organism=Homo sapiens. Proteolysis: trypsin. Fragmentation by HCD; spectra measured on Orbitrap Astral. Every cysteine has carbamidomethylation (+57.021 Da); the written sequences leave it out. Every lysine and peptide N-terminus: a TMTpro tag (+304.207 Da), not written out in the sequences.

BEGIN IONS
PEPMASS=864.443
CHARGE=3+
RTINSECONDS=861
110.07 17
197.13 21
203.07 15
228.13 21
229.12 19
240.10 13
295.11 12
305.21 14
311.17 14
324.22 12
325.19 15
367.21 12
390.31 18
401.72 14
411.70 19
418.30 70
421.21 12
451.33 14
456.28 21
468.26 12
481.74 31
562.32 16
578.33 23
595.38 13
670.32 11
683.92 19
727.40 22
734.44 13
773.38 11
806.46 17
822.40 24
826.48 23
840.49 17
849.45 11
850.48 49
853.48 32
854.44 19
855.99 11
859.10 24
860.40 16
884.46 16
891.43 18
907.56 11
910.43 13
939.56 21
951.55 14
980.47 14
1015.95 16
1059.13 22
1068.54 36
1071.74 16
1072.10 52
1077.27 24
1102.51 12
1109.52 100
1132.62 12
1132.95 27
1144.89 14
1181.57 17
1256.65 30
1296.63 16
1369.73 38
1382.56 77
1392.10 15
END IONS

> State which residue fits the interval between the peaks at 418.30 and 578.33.
The observed gap, 160.03, agrees with the residue mass of cysteine (C) with carbamidomethylation, 160.03.

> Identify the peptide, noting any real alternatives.
ICEDSAEILDSDVLDRPLNI
Match confidence: almost certain

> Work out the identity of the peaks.
mz,ion
1109.52,b7
418.30,b1
1369.73,y12
1068.54,b16++
1256.65,y11
822.40,b4
578.33,b2
727.40,y6
939.56,y8
456.28,y4
228.13,y2-H2O
229.12,y2-NH3
390.31,a1
891.43,b5-H2O
840.49,y7
562.32,y10-H2O++
325.19,internal-PLN
305.21,tag ion
980.47,b6

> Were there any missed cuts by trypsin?
Missed sites: 0.

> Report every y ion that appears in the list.
y4, y6, y7, y8, y11 and y12.

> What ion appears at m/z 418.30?
Ion: b1. m/z: 418.30. Corresponds to the first residue (I), charge 1+.